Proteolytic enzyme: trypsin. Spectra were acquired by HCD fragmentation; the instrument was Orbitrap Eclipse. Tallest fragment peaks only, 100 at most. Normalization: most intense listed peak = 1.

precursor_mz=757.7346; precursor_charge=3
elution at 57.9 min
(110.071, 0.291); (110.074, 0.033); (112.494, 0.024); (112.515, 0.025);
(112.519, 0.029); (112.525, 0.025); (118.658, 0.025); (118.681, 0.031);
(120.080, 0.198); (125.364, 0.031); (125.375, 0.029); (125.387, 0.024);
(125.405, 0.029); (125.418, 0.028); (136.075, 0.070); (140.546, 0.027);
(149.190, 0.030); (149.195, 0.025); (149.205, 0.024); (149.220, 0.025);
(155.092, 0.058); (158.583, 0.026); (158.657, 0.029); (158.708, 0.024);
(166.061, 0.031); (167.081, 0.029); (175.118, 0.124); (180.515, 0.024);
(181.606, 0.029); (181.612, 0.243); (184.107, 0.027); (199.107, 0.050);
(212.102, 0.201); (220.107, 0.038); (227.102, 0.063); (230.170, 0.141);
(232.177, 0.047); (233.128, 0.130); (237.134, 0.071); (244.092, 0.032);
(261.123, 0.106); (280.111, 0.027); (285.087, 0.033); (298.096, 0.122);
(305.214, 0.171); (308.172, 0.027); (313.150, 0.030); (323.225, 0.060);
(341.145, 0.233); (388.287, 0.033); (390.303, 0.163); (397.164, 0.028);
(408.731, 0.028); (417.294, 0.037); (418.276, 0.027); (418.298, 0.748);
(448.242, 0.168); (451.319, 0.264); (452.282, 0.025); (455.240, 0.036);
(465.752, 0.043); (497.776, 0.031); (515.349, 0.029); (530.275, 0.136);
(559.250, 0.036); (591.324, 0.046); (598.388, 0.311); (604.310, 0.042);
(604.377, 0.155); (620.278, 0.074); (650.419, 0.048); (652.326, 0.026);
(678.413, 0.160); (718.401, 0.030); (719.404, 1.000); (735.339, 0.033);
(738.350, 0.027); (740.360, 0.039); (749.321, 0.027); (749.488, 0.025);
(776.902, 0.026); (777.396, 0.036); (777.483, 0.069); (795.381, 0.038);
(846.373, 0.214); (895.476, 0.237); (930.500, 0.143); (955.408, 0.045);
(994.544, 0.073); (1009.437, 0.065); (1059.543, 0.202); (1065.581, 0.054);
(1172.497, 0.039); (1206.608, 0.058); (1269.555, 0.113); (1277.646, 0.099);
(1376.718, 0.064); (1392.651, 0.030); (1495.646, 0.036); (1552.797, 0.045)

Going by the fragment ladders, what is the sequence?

The precursor's neutral mass is 2270.182 Da, given m/z 757.7346 and charge 3+.

y-ion ladder, read starting at the C-terminus, from H2O plus a proton (19.018):
y1 451.319: +432.301 = K(+304.21)
y2 598.388: +147.069 = F
y4 895.476: +297.088 = possibly C(+57.02) + H (order not shown)
y5 994.544: +99.068 = V
y6 1065.581: +71.037 = A
y? 1552.797: +487.216 = an unresolved gap
The last y ion falls 718.39 short of MH+, which corresponds to an unresolved gap

b fragments, read from the N-terminus, starting with one proton (1.007):
b1 418.298: +417.291 = L/I with the terminal +304.21
b2 604.377: +186.079 = W
b3 719.404: +115.027 = D
b5 930.500: +211.096 = possibly N + P (order not shown)
b6 1059.543: +129.043 = E
b7 1206.608: +147.065 = F
b8 1277.646: +71.038 = A
b9 1376.718: +99.072 = V

From these steps alone: [TMTpro]-LWD{211.096}EFAV{297.088}FK[TMTpro]. L is written for L/I.

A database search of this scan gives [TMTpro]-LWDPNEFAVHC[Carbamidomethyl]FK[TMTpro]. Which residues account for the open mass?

PN accounts for the 211.096 gap (calc. 211.096).
HC[Carbamidomethyl] accounts for the 297.088 gap (calc. 297.090).
The peptide's calculated mass is 2270.180 Da.

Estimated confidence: confident
Peak labels:
H immonium 110.071
F immonium 120.080
PN-CO internal 184.107
PN internal 212.102
VH internal 237.134
NE internal 244.092
HC[Carbamidomethyl] internal 298.096
whole tag 305.214
AVH internal 308.172
PNE internal 341.145
a(1) 390.303
VHC[Carbamidomethyl] internal 397.164
b(1) 418.298
y(4)++ 448.242
y(1) 451.319
FAVH internal 455.240
y(5)++ 497.776
PNEFA internal 559.250
y(2) 598.388
b(2) 604.377
b(3) 719.404
y(10)++ 776.902
y(10)++ iso1 777.396
y(4) 895.476
b(5) 930.500
y(5) 994.544
b(6) 1059.543
y(6) 1065.581
b(7) 1206.608
b(8) 1277.646
b(9) 1376.718
y(10) 1552.797